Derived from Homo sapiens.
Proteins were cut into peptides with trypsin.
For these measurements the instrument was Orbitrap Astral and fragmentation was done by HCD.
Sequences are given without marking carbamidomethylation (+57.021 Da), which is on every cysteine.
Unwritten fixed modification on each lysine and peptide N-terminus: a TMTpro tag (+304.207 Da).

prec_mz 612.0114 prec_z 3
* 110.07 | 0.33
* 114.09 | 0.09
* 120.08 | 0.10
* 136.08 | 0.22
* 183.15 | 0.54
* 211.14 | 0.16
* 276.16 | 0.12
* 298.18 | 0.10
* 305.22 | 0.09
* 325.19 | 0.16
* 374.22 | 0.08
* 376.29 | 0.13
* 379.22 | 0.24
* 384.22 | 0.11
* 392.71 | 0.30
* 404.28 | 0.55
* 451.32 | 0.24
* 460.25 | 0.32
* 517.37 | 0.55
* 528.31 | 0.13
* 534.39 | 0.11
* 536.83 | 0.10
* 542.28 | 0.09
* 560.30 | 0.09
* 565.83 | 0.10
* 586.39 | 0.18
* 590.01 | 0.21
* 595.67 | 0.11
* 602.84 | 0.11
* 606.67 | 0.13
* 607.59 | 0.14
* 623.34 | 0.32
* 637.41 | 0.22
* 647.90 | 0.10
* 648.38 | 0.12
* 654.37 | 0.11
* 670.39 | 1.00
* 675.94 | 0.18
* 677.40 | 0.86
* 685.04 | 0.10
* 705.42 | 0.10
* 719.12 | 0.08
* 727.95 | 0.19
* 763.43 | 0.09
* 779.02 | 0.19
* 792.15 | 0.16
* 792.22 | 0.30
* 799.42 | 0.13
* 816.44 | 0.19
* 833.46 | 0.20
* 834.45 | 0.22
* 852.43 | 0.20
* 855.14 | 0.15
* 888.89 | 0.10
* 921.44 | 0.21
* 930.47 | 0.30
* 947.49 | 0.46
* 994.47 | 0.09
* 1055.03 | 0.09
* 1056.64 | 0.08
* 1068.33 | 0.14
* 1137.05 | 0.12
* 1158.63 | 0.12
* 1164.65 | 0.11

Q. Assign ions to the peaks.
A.
276.16	y2
460.25	y4
670.39	y6
833.46	y7
947.49	y8
404.28	b1
517.37	b2
677.40	b3
1164.65	b7
930.47	y8-NH3
376.29	a1
298.18	int. PLS
325.19	int. PIN
136.08	immonium Y
305.22	intact tag

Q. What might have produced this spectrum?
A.
  VLCPINYPLSPTR (confidence 99%)

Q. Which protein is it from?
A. E3 ubiquitin-protein ligase TRIM47 (TRIM47, Q96LD4), residues 452 to 464.

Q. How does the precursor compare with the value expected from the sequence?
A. Error in ppm: -1.1 (calculated m/z 612.0121).